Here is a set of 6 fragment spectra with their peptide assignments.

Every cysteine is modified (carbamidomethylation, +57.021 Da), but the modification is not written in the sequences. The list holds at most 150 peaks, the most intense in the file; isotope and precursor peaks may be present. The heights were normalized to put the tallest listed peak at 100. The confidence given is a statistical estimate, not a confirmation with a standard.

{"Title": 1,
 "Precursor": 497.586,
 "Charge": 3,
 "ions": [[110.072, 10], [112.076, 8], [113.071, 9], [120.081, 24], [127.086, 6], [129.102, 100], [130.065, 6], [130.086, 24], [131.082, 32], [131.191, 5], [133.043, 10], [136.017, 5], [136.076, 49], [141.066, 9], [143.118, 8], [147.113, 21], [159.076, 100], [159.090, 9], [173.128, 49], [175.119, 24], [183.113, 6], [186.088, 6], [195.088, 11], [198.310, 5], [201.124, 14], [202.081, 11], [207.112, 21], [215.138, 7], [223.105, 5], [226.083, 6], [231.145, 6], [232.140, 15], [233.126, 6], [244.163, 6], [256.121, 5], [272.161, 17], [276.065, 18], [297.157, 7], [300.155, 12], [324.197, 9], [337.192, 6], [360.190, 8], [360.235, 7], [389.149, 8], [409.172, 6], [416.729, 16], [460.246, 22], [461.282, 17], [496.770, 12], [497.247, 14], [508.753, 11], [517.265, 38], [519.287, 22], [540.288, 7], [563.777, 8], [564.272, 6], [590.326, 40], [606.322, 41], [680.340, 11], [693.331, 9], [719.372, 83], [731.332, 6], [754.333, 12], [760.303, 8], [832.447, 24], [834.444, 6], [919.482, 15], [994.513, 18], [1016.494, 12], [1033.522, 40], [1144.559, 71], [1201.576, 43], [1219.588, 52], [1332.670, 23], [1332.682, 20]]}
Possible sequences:
* TGDGLSQLTAEATAR - 0.90
Ions assigned:
a2	131.08
b2-H2O	141.07
b2	159.08
y1	175.12
y7(2+)	360.19
y8(2+)	416.73
y7	719.37
y8	832.45
b12	1144.56
y13	1332.67

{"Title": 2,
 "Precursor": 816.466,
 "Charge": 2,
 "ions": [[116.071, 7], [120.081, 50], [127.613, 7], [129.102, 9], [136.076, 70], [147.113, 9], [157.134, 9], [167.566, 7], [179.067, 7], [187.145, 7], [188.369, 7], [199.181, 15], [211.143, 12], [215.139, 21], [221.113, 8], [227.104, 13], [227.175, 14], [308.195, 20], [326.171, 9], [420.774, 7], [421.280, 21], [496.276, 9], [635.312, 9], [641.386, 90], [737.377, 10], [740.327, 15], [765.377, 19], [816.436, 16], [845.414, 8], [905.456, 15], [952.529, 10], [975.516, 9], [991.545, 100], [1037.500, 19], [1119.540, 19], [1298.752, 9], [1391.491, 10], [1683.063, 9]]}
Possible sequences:
* ILGTKSDYLPPILTT - 0.90
Ions assigned:
imm. Y	136.08
int(LT-CO)	187.15
a2	199.18
int(LP)	211.14
int(LT)	215.14
y2	221.11
b2	227.18
int(LPP)	308.20
int(LPPI)	421.28
b9(2+)	496.28
y6	641.39
b9	991.55

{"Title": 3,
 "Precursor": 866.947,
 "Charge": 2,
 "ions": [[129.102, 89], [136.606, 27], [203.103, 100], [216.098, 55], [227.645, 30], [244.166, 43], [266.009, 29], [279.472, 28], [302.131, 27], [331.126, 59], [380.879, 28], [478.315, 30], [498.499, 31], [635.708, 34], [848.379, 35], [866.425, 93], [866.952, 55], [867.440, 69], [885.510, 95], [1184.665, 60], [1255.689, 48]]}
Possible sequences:
* SQDFAAEVAAQTAAKPK - 0.90
Ions assigned:
y1-H2O	129.10
b2	216.10
y2	244.17
b3	331.13
b8	848.38
prec(2+)	866.95
y9	885.51
y12	1184.67

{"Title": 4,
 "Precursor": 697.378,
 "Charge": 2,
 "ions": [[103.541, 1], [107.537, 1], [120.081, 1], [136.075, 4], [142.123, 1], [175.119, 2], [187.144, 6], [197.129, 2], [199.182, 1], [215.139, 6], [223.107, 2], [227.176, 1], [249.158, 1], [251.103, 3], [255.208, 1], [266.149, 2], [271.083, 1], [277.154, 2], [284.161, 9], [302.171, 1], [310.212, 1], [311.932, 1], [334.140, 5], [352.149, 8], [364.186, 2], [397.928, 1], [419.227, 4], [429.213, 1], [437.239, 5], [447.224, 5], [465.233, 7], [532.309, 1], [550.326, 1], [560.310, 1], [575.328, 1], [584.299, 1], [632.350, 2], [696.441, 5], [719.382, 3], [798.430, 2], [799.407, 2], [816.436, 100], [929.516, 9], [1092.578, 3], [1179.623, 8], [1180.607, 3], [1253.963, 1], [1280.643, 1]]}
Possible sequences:
* ITSYLPSGGPFVR - 0.99
Ions assigned:
imm. F	120.08
imm. Y	136.08
y1	175.12
a2	187.14
b2-H2O	197.13
b2	215.14
int(SY-CO)	223.11
int(YL-CO)	249.16
int(SY)	251.10
int(YL)	277.15
b3-H2O	284.16
b3	302.17
int(TSY-H2O)	334.14
int(TSY)	352.15
int(SYL)	364.19
a4	437.24
b4-H2O	447.22
b4	465.23
b5-H2O	560.31
y5	575.33
y6	632.35
y7	719.38
y8-H2O	798.43
y8-NH3	799.41
y8	816.44
y9	929.52
y10	1092.58
y11	1179.62

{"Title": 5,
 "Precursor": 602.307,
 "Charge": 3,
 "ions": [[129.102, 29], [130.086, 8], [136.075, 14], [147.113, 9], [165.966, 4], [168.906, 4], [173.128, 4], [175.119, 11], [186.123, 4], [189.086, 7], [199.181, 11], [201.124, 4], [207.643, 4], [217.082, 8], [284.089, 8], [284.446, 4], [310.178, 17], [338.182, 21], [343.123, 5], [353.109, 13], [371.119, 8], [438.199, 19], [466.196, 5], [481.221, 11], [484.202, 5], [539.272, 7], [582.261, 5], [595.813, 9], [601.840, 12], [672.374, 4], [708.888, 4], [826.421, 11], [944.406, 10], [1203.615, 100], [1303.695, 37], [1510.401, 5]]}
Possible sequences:
* EGDSILINHTTGKEYK - 0.90
Ions assigned:
y1-H2O	129.10
y1-NH3	130.09
imm. Y	136.08
y1	147.11
b3-H2O	284.09
y2	310.18
b4-H2O	371.12
b5-H2O	484.20
y9(2+)	539.27
y10(2+)	595.81
y12(2+)	708.89
y7	826.42
y11	1303.70

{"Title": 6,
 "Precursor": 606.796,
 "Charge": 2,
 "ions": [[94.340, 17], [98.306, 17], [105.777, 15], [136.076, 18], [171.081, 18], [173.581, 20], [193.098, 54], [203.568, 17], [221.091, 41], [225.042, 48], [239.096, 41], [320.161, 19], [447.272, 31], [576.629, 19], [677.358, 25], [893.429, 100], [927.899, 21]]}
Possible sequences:
* GYVSETESGKR - 0.90
Ions assigned:
imm. Y	136.08
a2	193.10
b2	221.09
b3	320.16
y4	447.27
y6	677.36
y8	893.43

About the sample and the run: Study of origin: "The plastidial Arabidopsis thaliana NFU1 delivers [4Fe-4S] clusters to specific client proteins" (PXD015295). The sample under study is from Arabidopsis thaliana. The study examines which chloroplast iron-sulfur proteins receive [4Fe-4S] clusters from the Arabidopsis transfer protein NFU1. Proteins were cut into peptides with trypsin. Instrument of acquisition: Q Exactive. Fragment m/z values are singly charged equivalents where a charge could be assigned, and as recorded otherwise.